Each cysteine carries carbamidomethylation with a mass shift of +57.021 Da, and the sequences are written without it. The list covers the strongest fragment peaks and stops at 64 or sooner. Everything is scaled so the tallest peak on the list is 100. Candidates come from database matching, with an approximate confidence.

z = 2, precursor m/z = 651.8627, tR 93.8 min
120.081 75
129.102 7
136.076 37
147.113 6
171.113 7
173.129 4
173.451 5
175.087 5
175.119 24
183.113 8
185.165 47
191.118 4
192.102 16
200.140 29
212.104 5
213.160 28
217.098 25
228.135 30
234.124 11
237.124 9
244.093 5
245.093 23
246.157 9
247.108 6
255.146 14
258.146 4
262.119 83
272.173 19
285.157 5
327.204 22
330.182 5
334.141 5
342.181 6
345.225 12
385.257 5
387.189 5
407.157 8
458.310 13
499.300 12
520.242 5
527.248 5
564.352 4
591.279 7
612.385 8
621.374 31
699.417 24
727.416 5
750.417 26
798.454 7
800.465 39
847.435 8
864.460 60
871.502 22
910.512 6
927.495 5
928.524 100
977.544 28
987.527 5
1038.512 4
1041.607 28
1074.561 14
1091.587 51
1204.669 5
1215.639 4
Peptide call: FNIGATSINLPR
Probability: 99%
Mods: none; Calculated monoisotopic mass: 1301.7092 Da; Error: +1.3 ppm; Matched intensity: 49%; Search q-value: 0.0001; From protein: Anaerobic ribonucleoside-triphosphate reductase (nrdD, D5RA83); Position in protein: 427-438; Species: Fusobacterium nucleatum; Measured neutral mass: 1301.711 Da
Explained peaks: 175.119 (y1) | 272.173 (y2) | 385.257 (y3) | 499.300 (y4) | 612.385 (y5) | 699.417 (y6) | 800.465 (y7) | 871.502 (y8) | 928.524 (y9) | 1041.607 (y10) | 262.119 (b2) | 255.146 (y2-NH3) | 910.512 (y9-H2O) | 245.093 (b2-NH3) | 234.124 (a2) | 171.113 (int(IG)) | 200.140 (int(NI-CO)) | 228.135 (int(NI)) | 285.157 (int(NIG)) | 120.081 (F immonium)
Probably mixed in: VLNLNEYIVAR, 2+, precursor 652.37. Ions: 213.160 (b2) | 246.157 (y2) | 327.204 (b3) | 345.225 (y3) | 458.310 (y4) | 621.374 (y5) | 750.417 (y6) | 864.460 (y7) | 977.544 (y8) | 1091.587 (y9) | 1204.669 (y10)

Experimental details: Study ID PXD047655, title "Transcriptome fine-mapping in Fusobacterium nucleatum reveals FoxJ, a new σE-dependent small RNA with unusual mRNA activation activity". Source species: Fusobacterium nucleatum subsp. nucleatum ATCC 23726. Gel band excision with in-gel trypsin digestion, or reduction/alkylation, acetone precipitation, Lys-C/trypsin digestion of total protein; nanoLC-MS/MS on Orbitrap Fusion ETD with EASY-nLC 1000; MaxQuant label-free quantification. Conditions of this sample: strain: ATCC 23726; material: cells; genome: NZ_CP028109.1. The peptides result from digestion with trypsin. For these measurements the instrument was Orbitrap Fusion and fragmentation was done by HCD.